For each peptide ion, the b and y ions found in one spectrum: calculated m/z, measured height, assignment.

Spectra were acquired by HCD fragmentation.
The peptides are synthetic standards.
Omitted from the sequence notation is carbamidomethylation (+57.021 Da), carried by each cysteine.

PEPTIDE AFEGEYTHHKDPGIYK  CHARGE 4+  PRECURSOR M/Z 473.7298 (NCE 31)
  147.113:64 (y1+)
  219.113:42 (b2+)
  289.171:15 (y5++)
  310.176:28 (y2+)
  410.732:7 (y7++)
  453.567:12 (y11+++)
  479.261:26 (y8++)
  480.282:9 (y4+)
  515.588:49 (y13+++)
  547.791:19 (y9++)
  558.602:7 (y14+++)
  577.334:100 (y5+)
  598.315:27 (y10++)
  679.846:38 (y11++)
  692.361:11 (y6+)
  744.367:7 (y12++)
  772.878:53 (y13++)
  820.456:8 (y7+)
  837.400:15 (y14++)
  957.515:8 (y8+)

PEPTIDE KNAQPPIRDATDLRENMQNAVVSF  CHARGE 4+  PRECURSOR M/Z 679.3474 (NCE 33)
  166.086:82 (y1+)
  243.145:5 (b2+)
  253.118:91 (y2+)
  314.182:2 (b3+)
  352.187:7 (y3+)
  442.241:4 (b4+)
  510.783:1 (b9++)
  607.318:11 (b16+++)
  650.999:14 (b17+++)
  654.339:14 (b12++)
  693.681:29 (y18+++)
  693.685:29 (b18+++)
  726.032:15 (y19+++)
  731.699:100 (b19+++)
  755.378:92 (b20+++)
  788.401:10 (b21+++)
  975.994:8 (b17++)
  1040.018:7 (y18++)
  1040.024:7 (b18++)
  1097.045:11 (b19++)
  1132.564:30 (b20++)
  1182.098:8 (b21++)

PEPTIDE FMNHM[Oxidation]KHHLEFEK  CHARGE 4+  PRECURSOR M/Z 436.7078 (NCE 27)
  147.113:34 (y1+)
  333.179:6 (y5++)
  401.708:14 (y6++)
  423.224:8 (y3+)
  451.224:11 (y10+++)
  489.238:52 (y11+++)
  532.919:100 (y12+++)
  540.237:7 (b8++)
  552.266:13 (y4+)
  661.300:10 (b10++)
  665.350:8 (y5+)
  676.332:10 (y10++)
  733.354:8 (y11++)
  734.834:9 (b11++)

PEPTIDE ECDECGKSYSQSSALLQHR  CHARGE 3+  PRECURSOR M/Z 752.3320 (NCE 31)
  175.119:37 (y1+)
  277.164:14 (y4++)
  290.081:26 (b2+)
  312.178:32 (y2+)
  333.706:17 (y5++)
  405.107:17 (b3+)
  412.741:11 (y7++)
  440.236:52 (y3+)
  456.257:24 (y8++)
  553.320:89 (y4+)
  666.405:70 (y5+)
  688.849:12 (y12++)
  737.442:59 (y6+)
  781.408:42 (y14++)
  824.474:71 (y7+)
  861.423:28 (y15++)
  911.506:100 (y8+)
  983.458:75 (y17++)
  1126.596:23 (y10+)
  1376.692:15 (y12+)

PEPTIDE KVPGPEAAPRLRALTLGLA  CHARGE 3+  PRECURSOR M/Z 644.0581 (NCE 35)
  203.139:1 (y2+)
  228.171:7 (b2+)
  260.160:1 (y3+)
  325.223:1 (b3+)
  373.245:1 (y4+)
  558.830:1 (b11++)
  590.880:1 (y11++)
  626.398:1 (y12++)
  661.917:6 (y13++)
  726.438:1 (y14++)
  728.941:1 (b14++)
  774.965:8 (y15++)
  803.475:19 (y16++)
  852.002:100 (y17++)
  901.536:5 (y18++)
  927.599:1 (y9+)
  1180.752:1 (y11+)

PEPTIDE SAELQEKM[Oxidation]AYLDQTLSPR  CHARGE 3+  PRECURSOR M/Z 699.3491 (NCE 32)
  159.076:40 (b2+)
  175.119:14 (y1+)
  272.172:27 (y2+)
  288.119:52 (b3+)
  359.204:50 (y3+)
  401.203:16 (b4+)
  467.221:12 (b8++)
  472.288:52 (y4+)
  502.740:9 (b9++)
  529.262:3 (b5+)
  573.336:62 (y5+)
  658.304:9 (b6+)
  701.394:59 (y6+)
  719.872:5 (y12++)
  784.393:3 (y13++)
  786.399:9 (b7+)
  816.421:100 (y7+)
  848.422:5 (y14++)
  904.964:9 (y15++)
  929.505:59 (y8+)
  933.435:9 (b8+)
  969.485:3 (y16++)
  1004.472:33 (b9+)
  1092.568:13 (y9+)
  1163.605:9 (y10+)
  1167.535:14 (b10+)
  1280.619:5 (b11+)

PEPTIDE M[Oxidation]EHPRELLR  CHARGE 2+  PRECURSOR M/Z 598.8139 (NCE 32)
  175.119:58 (y1+)
  277.085:2 (b2+)
  288.203:3 (y2+)
  392.245:13 (y6++)
  401.287:17 (y3+)
  414.144:10 (b3+)
  455.216:3 (b7++)
  460.775:100 (y7++)
  511.758:5 (b8++)
  525.296:6 (y8++)
  530.330:7 (y4+)
  667.298:2 (b5+)
  783.484:9 (y6+)
  796.341:5 (b6+)
  909.425:4 (b7+)
  1022.509:16 (b8+)

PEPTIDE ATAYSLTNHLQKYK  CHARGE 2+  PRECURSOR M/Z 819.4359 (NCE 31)
  147.113:47 (y1+)
  173.092:21 (b2+)
  244.129:34 (b3+)
  310.176:61 (y2+)
  407.193:24 (b4+)
  438.271:38 (y3+)
  566.330:19 (y4+)
  616.343:33 (y10++)
  679.414:29 (y5+)
  697.875:100 (y11++)
  733.394:83 (y12++)
  746.383:32 (b13++)
  783.917:25 (y13++)
  816.473:33 (y6+)
  930.516:45 (y7+)
  1031.563:73 (y8+)
  1072.542:25 (b10+)
  1144.647:41 (y9+)
  1200.601:36 (b11+)
  1231.679:81 (y10+)
  1328.696:28 (b12+)
  1394.743:28 (y11+)

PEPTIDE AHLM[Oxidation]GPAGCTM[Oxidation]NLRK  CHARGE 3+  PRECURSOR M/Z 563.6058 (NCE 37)
  147.113:8 (y1+)
  209.103:100 (b2+)
  263.626:4 (b5++)
  303.214:10 (y2+)
  312.152:8 (b6++)
  322.187:36 (b3+)
  339.192:2 (y5++)
  347.671:4 (b7++)
  376.181:4 (b8++)
  389.716:4 (y6++)
  416.298:9 (y3+)
  469.223:10 (b4+)
  469.731:2 (y7++)
  498.242:8 (y8++)
  526.244:42 (b5+)
  530.341:24 (y4+)
  582.287:14 (y10++)
  610.797:16 (y11++)
  623.297:2 (b6+)
  677.376:18 (y5+)
  684.315:5 (y12++)
  694.334:10 (b7+)
  751.356:13 (b8+)
  778.424:17 (y6+)
  911.386:2 (b9+)
  938.455:8 (y7+)
  995.476:17 (y8+)
  1066.513:10 (y9+)
  1220.587:5 (y11+)